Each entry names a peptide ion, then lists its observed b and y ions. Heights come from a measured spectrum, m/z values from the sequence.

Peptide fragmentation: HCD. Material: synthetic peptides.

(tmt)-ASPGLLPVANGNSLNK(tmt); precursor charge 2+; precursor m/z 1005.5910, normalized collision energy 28
301.2073; 18 b1
376.2757; 14 y1
388.2393; 50 b2
490.3187; 16 y2
542.3136; 8 b4
603.4027; 4 y3
621.8538; 3 y10(2+)
655.3976; 35 b5
690.4348; 7 y4
768.4817; 96 b6
811.9750; 32 y14(2+)
855.4910; 15 y15(2+)
861.4991; 12 y6
964.6029; 12 b8
975.5421; 16 y7
1035.6400; 7 b9
1046.5792; 19 y8
1149.6830; 8 b10
1242.7003; 100 y10
1320.7473; 5 b12
1355.7844; 18 y11
1622.9427; 16 y14

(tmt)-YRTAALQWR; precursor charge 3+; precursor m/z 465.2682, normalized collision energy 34
175.1190; 52 y1
245.1321; 1 y3(2+)
275.1710; 29 b2(2+)
301.6741; 5 y4(2+)
325.6948; 8 b3(2+)
361.1983; 22 y2
393.2336; 8 b1
396.7319; 17 b5(2+)
453.2740; 35 b6(2+)
489.2568; 44 y3
501.2856; 5 y8(2+)
517.3032; 100 b7(2+)
602.3409; 41 y4
610.3429; 22 b8(2+)
673.3780; 31 y5
744.4152; 19 y6
792.4565; 3 b5
845.4628; 12 y7
905.5406; 6 b6
1033.5992; 8 b7

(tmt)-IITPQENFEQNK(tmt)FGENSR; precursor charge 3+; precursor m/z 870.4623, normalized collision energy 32
175.1190; 18 y1
262.1510; 7 y2
343.2543; 100 b1
355.1668; 8 y6(2+)
376.1939; 28 y3
456.3383; 70 b2
505.2365; 3 y4
533.7958; 6 y7(2+)
557.3860; 93 b3
562.2579; 16 y5
590.8173; 7 y8(2+)
654.8466; 26 y9(2+)
709.3264; 18 y6
719.3678; 6 y10(2+)
782.4974; 15 b5
792.9020; 6 y11(2+)
849.9235; 14 y12(2+)
911.5400; 14 b6
914.4448; 4 y13(2+)
951.0303; 5 b12(2+)
1024.5645; 4 b13(2+)
1025.5829; 16 b7
1027.0005; 32 y15(2+)
1077.5243; 13 y16(2+)
1117.5966; 2 b15(2+)
1134.0663; 14 y17(2+)
1172.6512; 2 b8
1180.6272; 3 y8
1218.1340; 8 b17(2+)
1301.6938; 5 b9
1308.6858; 3 y9

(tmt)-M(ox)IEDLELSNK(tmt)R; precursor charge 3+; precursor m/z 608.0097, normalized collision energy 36
175.1190; 12 y1
266.6920; 2 y2(2+)
323.7135; 2 y3(2+)
367.2296; 3 y4(2+)
377.2056; 3 b1
423.7716; 56 y5(2+)
488.2929; 2 y6(2+)
490.2897; 2 b2
544.8349; 100 y7(2+)
602.3484; 17 y8(2+)
619.3323; 2 b3
666.8697; 9 y9(2+)
723.4117; 20 y10(2+)
733.4518; 5 y4
734.3592; 13 b4
824.4550; 3 b10(2+)
846.5359; 3 y5
847.4433; 4 b5
975.5784; 2 y6
976.4858; 7 b6
1088.6625; 1 y7
1203.6895; 2 y8
1332.7321; 1 y9

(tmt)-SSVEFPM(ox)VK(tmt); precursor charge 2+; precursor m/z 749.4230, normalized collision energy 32
317.2022; 24 b1
360.2198; 2 y4(2+)
376.2757; 47 y1
404.2343; 26 b2
475.3441; 12 y2
503.3027; 31 b3
622.3796; 2 y3
632.3453; 100 b4
719.4323; 46 y4
779.4137; 87 b5
866.5007; 17 y5
876.4664; 7 b6
995.5433; 12 y6
1023.5018; 5 b7
1094.6117; 6 y7
1122.5703; 6 b8
1181.6438; 5 y8

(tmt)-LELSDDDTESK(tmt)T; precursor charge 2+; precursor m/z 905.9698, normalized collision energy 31
343.2543; 40 b1
472.2969; 82 b2
477.3234; 13 y2
564.3555; 46 y3
585.3809; 41 b3
672.4130; 24 b4
693.3980; 16 y4
787.4399; 70 b5
794.4457; 72 y5
846.4406; 76 b11(2+)
902.4669; 73 b6
909.4727; 64 y6
1017.4938; 100 b7
1024.4996; 63 y7
1139.5265; 22 y8
1226.5586; 58 y9
1247.5841; 40 b9
1334.6161; 16 b10
1339.6426; 58 y10
1468.6852; 56 y11

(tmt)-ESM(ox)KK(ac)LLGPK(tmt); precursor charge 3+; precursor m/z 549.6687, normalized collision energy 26
237.1679; 7 y2(2+)
265.6786; 3 y3(2+)
322.2206; 2 y4(2+)
376.2757; 14 y1
378.7627; 1 y5(2+)
446.2448; 27 b2
473.3285; 42 y2
502.7860; 34 b6(2+)
530.3500; 100 y3
559.3281; 19 b7(2+)
587.8388; 11 b8(2+)
643.4340; 59 y4
721.3752; 8 b4
756.5181; 13 y5
891.4807; 2 b5
926.6236; 2 y6
1004.5648; 2 b6

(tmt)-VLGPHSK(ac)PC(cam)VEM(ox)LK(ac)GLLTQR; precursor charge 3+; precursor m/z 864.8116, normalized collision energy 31
175.1190; 8 y1
303.1775; 8 y2
329.2386; 9 b1
367.2315; 29 b5(2+)
404.2252; 15 y3
410.7476; 20 b6(2+)
442.3227; 8 b2
495.8003; 100 b7(2+)
499.3441; 21 b3
517.3093; 20 y4
624.3420; 19 b9(2+)
673.8762; 14 b10(2+)
687.4148; 56 y6
733.4558; 31 b5
738.3975; 36 b11(2+)
801.9207; 44 y13(2+)
811.9152; 19 b12(2+)
820.4879; 18 b6
857.5203; 35 y7
868.4573; 9 b13(2+)
970.6044; 19 y8
982.0208; 12 b15(2+)
990.5934; 51 b7
1117.6398; 10 y9
1246.6824; 13 y10
1247.6768; 14 b9
1346.7452; 8 b10
1602.8342; 19 y13

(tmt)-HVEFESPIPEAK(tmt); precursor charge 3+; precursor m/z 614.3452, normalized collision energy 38
233.6524; 2 b2(2+)
298.1737; 16 b3(2+)
337.2077; 52 y4(2+)
367.2291; 28 b1
371.7079; 15 b4(2+)
376.2757; 20 y1
436.2292; 11 b5(2+)
447.3128; 65 y2
466.2975; 23 b2
479.7452; 12 b6(2+)
528.2716; 8 b7(2+)
576.3555; 34 y3
595.3401; 43 b3
673.4082; 100 y4
742.4086; 13 b4
786.4922; 3 y5
871.4511; 13 b5
883.5450; 2 y6
958.4832; 15 b6
1055.5359; 2 b7
1168.6200; 4 b8

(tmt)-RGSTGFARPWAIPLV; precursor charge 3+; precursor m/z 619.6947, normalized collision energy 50
118.0863; 26 y1
193.6393; 10 b1(2+)
222.1500; 5 b2(2+)
231.1703; 64 y2
265.6660; 8 b3(2+)
328.2231; 21 y3
344.7006; 18 b5(2+)
386.2713; 38 b1
418.2348; 38 b6(2+)
453.7534; 36 b7(2+)
531.8040; 67 b8(2+)
580.3303; 26 b9(2+)
631.3725; 8 b4
673.3700; 100 b10(2+)
688.3940; 18 b5
708.8885; 44 b11(2+)
835.4623; 23 b6
906.4995; 41 b7

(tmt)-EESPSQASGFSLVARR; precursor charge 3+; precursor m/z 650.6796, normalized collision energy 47
175.1190; 56 y1
307.7085; 1 y5(2+)
331.2201; 15 y2
351.2245; 2 y6(2+)
359.2128; 30 b1
402.2572; 3 y3
424.7587; 1 y7(2+)
453.2694; 1 y8(2+)
488.2554; 55 b2
496.7854; 2 y9(2+)
501.3256; 3 y4
532.3040; 1 y10(2+)
575.2874; 100 b3
614.4097; 1 y5
672.3402; 2 b4
688.3757; 1 y13(2+)
701.4417; 2 y6
731.8917; 2 y14(2+)
759.3722; 19 b5
887.4308; 6 b6
992.5636; 2 y9
1063.6007; 1 y10